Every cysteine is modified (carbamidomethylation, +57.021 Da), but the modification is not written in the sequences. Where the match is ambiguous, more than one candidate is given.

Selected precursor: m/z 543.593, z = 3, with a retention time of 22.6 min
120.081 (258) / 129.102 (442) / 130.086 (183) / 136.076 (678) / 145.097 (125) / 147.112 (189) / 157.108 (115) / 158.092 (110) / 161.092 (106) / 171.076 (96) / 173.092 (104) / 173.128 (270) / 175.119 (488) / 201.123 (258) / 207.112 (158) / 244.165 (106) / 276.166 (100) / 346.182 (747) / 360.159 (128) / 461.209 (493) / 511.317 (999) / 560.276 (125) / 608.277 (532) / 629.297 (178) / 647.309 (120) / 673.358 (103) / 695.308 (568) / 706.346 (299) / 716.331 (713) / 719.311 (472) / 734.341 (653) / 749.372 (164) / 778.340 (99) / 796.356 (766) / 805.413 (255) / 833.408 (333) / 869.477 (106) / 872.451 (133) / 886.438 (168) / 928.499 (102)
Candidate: SRTASGSSVTSFDGNR
ID confidence: 0.99
PTMs: none
Molecular formula: C64H105N23O27
Monoisotopic mass: 1627.7550 Da
Intensity explained: 67%
Species: Sparus aurata
Measured neutral mass: 1627.757 Da
Stretches of unproven order: S1-G6, G14-N15
Explained peaks:
- y1, 175.119
- y3, 346.182
- y4, 461.209
- y5, 608.277
- y6, 695.308
- y7, 796.356
- b6, 560.276
- b7, 647.309
- b8, 734.341
- b9, 833.408
- y1-18, 157.108
- y1-17, 158.092
- y7-18, 778.340
- b7-18, 629.297
- b8-18, 716.331
- b15-17^2, 719.311
- a8, 706.346
- a9, 805.413
- int TA-28, 145.097
- int TA, 173.092
- int VT-28, 173.128
- int VT, 201.123
- imm F, 120.081

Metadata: Biological source: Sparus aurata. Label-free shotgun proteomics of gilthead seabream liver to characterise the hepatic stress response. Three separate trials (overcrowding, repeated net handling with air exposure, and hypoxia) each compared a control group with a challenged group in triplicate tanks, with two fish sampled per tank. The sample: material: liver; trial: overcrowding; time: 54 days. Peptides were produced with trypsin as the protease. Mass spectrometer: Q Exactive.